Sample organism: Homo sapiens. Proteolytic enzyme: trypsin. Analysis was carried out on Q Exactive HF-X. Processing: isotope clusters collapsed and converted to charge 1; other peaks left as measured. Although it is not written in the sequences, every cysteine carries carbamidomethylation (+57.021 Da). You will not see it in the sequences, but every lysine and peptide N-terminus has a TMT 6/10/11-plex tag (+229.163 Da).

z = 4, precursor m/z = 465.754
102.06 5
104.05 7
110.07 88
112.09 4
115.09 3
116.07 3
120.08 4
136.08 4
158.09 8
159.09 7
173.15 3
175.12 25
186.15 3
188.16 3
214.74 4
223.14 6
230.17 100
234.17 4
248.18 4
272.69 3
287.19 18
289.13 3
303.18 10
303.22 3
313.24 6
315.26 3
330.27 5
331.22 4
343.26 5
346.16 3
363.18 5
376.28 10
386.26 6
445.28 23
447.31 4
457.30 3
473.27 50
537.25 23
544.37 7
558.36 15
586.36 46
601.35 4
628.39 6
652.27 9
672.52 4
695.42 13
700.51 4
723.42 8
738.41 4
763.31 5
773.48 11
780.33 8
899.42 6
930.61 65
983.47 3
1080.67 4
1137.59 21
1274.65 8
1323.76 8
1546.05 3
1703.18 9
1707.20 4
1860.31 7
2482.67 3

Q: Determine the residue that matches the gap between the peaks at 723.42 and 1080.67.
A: The two peaks differ by 357.25; this matches lysine (K) with a TMT 6/10/11-plex tag, residue mass 357.26.

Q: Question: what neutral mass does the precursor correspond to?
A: 1858.987 Da, obtained as 4 × (m/z − 1.00728).

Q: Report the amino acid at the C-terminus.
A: It is arginine (R).

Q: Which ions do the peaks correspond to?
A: {"y1 +R": 175.12, "y3 +GM": 363.18, "y5 +SS": 537.25, "y6 +D": 652.27, "y7 +Q": 780.33, "y8 +K": 1137.59, "y9 +H": 1274.65, "b1 +G": 287.19, "b2 +W": 473.27, "b3 +L": 586.36, "b4 +H": 723.42, "b5 +K": 1080.67, "b7 +QD": 1323.76, "y1-NH3": 158.09, "y2-NH3": 289.13, "y3-NH3": 346.16, "y7-NH3": 763.31, "a2": 445.28, "a3": 558.36, "a4": 695.42, "KQD internal": 601.35, "HKQD internal": 738.41, "Imm-M": 104.05, "Imm-H": 110.07, "Imm-R-NH3": 112.09, "Imm-W": 159.09, "whole tag": 230.17}

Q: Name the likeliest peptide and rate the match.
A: GWLHKQDSSGMR, probability 99%